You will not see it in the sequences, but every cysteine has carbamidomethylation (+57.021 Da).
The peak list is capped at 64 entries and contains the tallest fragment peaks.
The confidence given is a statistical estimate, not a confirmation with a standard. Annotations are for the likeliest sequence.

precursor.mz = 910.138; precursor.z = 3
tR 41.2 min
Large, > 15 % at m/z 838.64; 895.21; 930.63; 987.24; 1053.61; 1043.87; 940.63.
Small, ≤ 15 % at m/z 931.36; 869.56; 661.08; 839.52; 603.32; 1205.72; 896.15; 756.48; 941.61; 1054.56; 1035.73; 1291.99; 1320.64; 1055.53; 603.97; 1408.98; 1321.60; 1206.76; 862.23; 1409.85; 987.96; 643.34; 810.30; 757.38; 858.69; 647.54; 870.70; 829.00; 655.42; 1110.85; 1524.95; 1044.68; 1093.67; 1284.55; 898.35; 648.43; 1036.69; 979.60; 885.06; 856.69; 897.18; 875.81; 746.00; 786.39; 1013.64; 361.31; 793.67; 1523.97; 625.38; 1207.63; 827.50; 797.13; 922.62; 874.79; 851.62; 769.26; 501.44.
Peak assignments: y3 (361.31), y9 (979.60), y11 (1205.72), y12 (1320.64), y12++ (661.08), y14++ (746.00), y16++ (838.64), y17++ (895.21), y18++ (930.63), y19++ (987.24), y20++ (1043.87), b6 (643.34), b7 (756.48), b8 (869.56), b9 (940.63), b10 (1053.61), b11 (1110.85), b14 (1408.98), b15 (1523.97), b6-H2O (625.38), b8-H2O (851.62), y5 or y11++ (603.32), b8 iso1 (870.70), b9 iso1 (941.61), b10 iso1 (1054.56), y11 iso1 (1206.76), y12 iso1 (1321.60), b14 iso1 (1409.85)
Top candidate: IDVDTVILAIGQGIDPEGM[Oxidation]DGLELTK
Probability: 50%
Other contenders: IDVDTVILAIGQGIDPEGM[Oxidation]DGIELTK, 50%
I/L variants: identical fragment masses.

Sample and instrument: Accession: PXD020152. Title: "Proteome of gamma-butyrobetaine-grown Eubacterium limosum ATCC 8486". The biological source of the sample is Eubacterium limosum. Cells lysed (RIPA, urea/thiourea), TCA precipitated, reduced, alkylated, trypsin digested; online 2D LC (high-pH C18 in 8 fractions, then low-pH C18) on Orbitrap Fusion, data-dependent MS/MS. Sample details: strain: ATCC 8486; genome: CP019962.1; material: cells; treatment: gamma-butyrobetaine as growth substrate; dose: 50 mM; medium: defined anaerobic low salt medium. Enzyme used for proteolysis: trypsin. Measurements were performed with Orbitrap Fusion as the instrument. Fragment m/z values are accurate only to about 0.5.